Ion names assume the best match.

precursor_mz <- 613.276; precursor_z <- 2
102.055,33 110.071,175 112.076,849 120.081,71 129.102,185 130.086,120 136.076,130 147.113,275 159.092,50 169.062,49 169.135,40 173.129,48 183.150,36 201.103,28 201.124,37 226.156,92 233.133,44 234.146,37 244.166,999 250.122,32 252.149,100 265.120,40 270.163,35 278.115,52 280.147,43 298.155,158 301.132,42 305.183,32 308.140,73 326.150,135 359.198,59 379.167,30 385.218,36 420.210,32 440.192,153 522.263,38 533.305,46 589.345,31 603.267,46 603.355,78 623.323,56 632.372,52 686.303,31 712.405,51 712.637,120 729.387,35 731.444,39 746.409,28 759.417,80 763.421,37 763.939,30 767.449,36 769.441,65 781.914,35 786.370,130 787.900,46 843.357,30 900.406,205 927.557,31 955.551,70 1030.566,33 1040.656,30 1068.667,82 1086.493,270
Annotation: y1 (147.11), y2 (244.17), y3 (359.20), y4 (522.26), y6 (786.37), y7 (900.41), y8 (1086.49), b2 (326.15), b3 (440.19), b4 (603.27), y1-H2O (129.10), y1-NH3 (130.09), y2-H2O (226.16), b2-H2O (308.14), b5-H2O (686.30), a1 (112.08), a2 (298.16), int(YT) (265.12), int(NY) (278.12), int(WN) (301.13), imm(Y) (136.08), imm(W) (159.09)
Top candidate: [Acetyl]-PWNYTYDPK
Estimated probability: 0.90
Chemical formula: C59H76N12O17
Intensity explained: 67%
Bonds covered: 8 of 8
From protein: Glycogenin-1 (GYG1, P46976)
Order not fixed by the main ion series: none

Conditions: The analysed material came from Homo sapiens. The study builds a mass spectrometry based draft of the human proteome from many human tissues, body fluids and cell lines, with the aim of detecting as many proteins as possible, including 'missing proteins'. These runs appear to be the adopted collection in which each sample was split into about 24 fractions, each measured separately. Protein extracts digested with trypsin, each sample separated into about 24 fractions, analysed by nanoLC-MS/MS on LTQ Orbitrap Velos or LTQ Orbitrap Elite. The peptides come from proteins digested with trypsin. Fragmentation by HCD.